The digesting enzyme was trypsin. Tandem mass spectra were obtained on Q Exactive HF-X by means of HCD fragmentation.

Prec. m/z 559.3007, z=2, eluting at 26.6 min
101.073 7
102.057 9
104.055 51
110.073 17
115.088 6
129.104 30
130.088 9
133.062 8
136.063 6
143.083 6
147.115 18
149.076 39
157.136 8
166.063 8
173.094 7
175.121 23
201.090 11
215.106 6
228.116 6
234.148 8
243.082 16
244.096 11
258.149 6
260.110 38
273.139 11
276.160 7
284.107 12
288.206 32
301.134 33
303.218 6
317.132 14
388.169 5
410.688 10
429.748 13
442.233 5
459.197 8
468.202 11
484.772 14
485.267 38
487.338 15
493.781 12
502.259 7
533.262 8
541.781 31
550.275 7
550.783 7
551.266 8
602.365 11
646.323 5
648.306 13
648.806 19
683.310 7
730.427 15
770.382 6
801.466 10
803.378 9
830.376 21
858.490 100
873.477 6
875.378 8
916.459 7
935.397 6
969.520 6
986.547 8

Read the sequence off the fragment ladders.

The precursor sits at m/z 559.3007 with charge 2+, so the neutral mass is 1116.587 Da.

y ions, from the C-terminus, starting at water plus a proton (19.018):
y1 175.121: +156.103 = R
y2 303.218: +128.097 = K
y4 487.338: +184.120 = possibly A + L/I
y5 602.365: +115.027 = D
y6 730.427: +128.062 = Q
y7 801.466: +71.039 = A
y8 858.490: +57.024 = G
y9 986.547: +128.057 = Q
Remaining mass between the last y ion and MH+: 131.05 = M

b series | from N-terminus | start H+ (1.007):
b2 260.110: +259.103 = possibly C + R, or M + Q
b3 317.132: +57.022 = G
b4 388.169: +71.037 = A

Reading, N- to C-terminus: MQGAQD<gap 184.120>KR (unresolved stretches are given as masses).

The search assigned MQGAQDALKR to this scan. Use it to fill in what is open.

- AL: calculated 184.121, observed 184.120
Its calculated mass is 1116.571 Da, and the precursor gives 1116.587.

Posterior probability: 0.99
What each peak is:
175.121  y1
303.218  y2
487.338  y4
602.365  y5
730.427  y6
801.466  y7
858.490  y8
429.748  y8++
986.547  y9
493.781  y9++
260.110  b2
317.132  b3
388.169  b4
969.520  y9-NH3
484.772  y9-H2O++
485.267  y9-NH3++
243.082  b2-NH3
550.783  precursor-NH3++
244.096  QD internal
101.073  Q immonium
104.055  M immonium